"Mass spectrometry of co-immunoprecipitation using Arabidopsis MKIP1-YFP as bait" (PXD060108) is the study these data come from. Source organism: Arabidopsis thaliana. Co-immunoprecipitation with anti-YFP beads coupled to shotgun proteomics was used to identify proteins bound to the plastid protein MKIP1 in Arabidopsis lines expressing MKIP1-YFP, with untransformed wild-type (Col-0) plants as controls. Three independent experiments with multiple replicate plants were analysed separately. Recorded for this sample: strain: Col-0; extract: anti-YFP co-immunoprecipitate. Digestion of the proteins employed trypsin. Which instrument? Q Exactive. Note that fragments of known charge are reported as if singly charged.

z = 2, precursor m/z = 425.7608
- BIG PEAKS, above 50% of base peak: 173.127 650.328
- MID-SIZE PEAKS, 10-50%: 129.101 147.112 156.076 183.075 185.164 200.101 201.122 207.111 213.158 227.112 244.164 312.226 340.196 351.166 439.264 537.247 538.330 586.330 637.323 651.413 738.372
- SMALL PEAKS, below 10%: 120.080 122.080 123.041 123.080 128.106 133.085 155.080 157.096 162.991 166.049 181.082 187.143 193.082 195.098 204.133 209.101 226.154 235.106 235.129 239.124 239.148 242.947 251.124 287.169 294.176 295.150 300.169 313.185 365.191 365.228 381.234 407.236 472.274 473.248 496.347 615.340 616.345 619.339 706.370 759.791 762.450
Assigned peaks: {"b2": 200.101, "y1": 156.076, "b2-NH3": 183.075, "y2": 227.112, "y3": 340.196, "y4": 439.264, "y5": 538.330, "y6": 651.413, "int. LVV": 312.226, "b3": 313.185, "y7-NH3": 762.450, "y2-H2O": 209.101}
Ranked matches:
#1 AQLVVIAH | confident
Modifications: none | Elemental formula: C39H67N11O10 | Calculated monoisotopic mass: 849.5072 Da | Precursor mass error: -0.2 ppm | Share of listed intensity explained: 26% | Bonds covered: 6 of 7 | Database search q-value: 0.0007 | Specificity: one end was not made by the enzyme | Order not shown by the fragments: A1-Q2